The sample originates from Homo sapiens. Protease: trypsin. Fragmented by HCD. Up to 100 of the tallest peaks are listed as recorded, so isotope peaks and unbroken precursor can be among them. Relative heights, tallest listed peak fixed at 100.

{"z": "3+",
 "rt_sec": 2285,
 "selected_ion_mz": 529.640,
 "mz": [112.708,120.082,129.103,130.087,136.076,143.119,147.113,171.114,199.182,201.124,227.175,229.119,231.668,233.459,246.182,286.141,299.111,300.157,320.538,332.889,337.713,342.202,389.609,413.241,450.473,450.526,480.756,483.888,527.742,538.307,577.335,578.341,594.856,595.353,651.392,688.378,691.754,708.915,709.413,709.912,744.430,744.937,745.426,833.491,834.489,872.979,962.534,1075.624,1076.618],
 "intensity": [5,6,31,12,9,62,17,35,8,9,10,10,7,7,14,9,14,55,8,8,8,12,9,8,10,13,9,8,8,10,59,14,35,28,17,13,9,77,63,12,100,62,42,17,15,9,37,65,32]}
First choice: VADLILEKQPAYVK
Match confidence: 90%
Could also be: n/a
Formula: C74H123N17O21 | Calculated monoisotopic mass: 1585.9079 Da | Bonds covered: 10 of 13 | Protein: Syndetin (VPS50, Q96JG6) | Species: Homo sapiens
Matched peaks:
y1 147.113
y2 246.182
y5 577.335
y7 833.491
y8 962.534
y9 1075.624
y9 2+ 538.307
y10 2+ 594.856
y11 2+ 651.392
y12 2+ 708.915
y13 2+ 744.430
b2 171.114
b3 286.141
y1-H2O 129.103
y1-NH3 130.087
a2 143.119
internal LI-CO 199.182
internal DL-CO 201.124
internal LI 227.175
internal DL 229.119
internal ADL 300.157
internal DLI 342.202
internal ADLI 413.241
imm Y 136.076
y5 iso1 578.341
y10 2+ iso1 595.353
y12 2+ iso1 709.413
y12 2+ iso2 709.912
y13 2+ iso1 744.937
y7 iso1 834.489